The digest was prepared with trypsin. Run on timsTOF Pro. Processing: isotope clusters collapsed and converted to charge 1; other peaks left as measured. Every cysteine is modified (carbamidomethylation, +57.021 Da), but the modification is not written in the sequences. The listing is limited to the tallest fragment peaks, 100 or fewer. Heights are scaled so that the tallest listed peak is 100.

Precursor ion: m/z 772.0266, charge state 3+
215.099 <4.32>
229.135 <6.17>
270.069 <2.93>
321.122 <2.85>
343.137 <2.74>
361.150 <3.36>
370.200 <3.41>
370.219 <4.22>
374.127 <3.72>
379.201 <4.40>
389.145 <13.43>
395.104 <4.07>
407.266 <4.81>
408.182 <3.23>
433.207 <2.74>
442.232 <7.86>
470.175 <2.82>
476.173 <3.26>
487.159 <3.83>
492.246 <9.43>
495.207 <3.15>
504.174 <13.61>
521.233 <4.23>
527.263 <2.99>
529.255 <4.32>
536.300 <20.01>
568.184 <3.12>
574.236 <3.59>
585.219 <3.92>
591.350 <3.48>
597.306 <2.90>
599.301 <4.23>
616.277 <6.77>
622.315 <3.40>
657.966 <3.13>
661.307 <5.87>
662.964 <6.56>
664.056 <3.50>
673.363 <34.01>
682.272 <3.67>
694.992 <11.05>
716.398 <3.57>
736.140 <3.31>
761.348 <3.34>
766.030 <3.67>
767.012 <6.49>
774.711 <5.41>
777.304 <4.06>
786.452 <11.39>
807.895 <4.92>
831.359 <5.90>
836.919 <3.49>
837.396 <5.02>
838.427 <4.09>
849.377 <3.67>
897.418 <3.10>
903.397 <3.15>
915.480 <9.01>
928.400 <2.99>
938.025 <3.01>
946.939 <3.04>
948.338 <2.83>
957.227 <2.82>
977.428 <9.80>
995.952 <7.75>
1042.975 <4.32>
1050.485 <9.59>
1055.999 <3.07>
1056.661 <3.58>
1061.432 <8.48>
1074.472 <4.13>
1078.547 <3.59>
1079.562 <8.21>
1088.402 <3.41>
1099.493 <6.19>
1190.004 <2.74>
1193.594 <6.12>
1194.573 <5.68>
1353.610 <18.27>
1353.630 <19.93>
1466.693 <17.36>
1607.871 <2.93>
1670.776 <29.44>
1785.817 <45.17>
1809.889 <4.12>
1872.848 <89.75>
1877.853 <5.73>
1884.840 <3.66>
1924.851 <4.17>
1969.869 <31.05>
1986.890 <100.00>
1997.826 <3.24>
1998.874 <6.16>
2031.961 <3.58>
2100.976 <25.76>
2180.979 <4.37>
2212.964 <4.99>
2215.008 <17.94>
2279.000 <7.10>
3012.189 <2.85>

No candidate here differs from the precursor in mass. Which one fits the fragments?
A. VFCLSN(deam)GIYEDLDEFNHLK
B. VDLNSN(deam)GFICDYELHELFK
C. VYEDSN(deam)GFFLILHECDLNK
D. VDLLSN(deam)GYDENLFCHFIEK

(B)

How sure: 98%
Annotated peaks: 215.10 (b2), 374.13 (internal NSN(deam)G), 389.15 (internal ICD), 407.27 (y3), 433.21 (internal N(deam)GFI), 442.23 (b4), 527.26 (internal HELF), 529.26 (b5), 536.30 (y4), 597.31 (y9++), 662.96 (y16+++), 673.36 (y5), 766.03 (precursor-H2O+++), 786.45 (y6), 831.36 (b8-NH3), 915.48 (y7), 928.40 (y15-NH3++), 1050.49 (y17++), 1078.55 (y8), 1099.49 (y18-NH3++), 1193.59 (y9), 1353.61 (y10), 1466.69 (y11), 1670.78 (y13), 1785.82 (y14), 1872.85 (y15), 1969.87 (y16-NH3), 1986.89 (y16), 2215.01 (y18)